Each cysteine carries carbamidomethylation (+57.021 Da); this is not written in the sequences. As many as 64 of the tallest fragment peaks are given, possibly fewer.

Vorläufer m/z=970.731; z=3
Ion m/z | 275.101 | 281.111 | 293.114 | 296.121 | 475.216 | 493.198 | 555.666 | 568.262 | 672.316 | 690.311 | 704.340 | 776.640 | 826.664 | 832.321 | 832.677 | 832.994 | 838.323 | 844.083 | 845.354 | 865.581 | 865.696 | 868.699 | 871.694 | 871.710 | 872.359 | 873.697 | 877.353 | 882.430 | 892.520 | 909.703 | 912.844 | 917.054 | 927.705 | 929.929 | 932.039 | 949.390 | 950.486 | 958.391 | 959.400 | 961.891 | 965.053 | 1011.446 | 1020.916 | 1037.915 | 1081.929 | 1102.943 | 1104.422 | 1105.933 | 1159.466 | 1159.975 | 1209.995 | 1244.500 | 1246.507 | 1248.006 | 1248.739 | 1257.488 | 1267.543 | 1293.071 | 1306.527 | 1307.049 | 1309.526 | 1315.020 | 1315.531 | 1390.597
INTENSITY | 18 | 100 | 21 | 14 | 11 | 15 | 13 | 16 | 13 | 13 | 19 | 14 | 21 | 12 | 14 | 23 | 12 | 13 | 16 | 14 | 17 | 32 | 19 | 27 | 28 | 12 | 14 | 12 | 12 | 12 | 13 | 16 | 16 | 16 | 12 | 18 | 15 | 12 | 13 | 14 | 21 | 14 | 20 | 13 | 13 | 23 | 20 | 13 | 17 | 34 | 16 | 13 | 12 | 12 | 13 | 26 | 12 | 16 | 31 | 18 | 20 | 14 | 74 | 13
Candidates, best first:
  EYEATLEECCAKDDPHACYSTVFD, probability 0.35
Measured neutral mass: 2909.171 Da
Annotated peaks: y2 (281.11) | b22 2+ (1315.53) | b22-H2O 2+ (1306.53) | b21-NH3 2+ (1257.49) | precursor-NH3 3+ (965.05) | b2 (293.11) | y22 2+ (1309.53) | b2-H2O (275.10) | y23 3+ (927.71) | y5 (568.26) | b4 (493.20) | y17 2+ (1037.92) | b18-NH3 2+ (1081.93)

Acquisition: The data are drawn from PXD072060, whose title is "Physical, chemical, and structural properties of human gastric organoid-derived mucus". The study's record names Homo sapiens and Sus scrofa domesticus. Sample conditions: material: bioengineered gastric mucus (organoid air-liquid interface monolayer); strain: gastric organoid. Digest: trypsin. MS/MS acquired on Bruker Daltonics timsTOF series.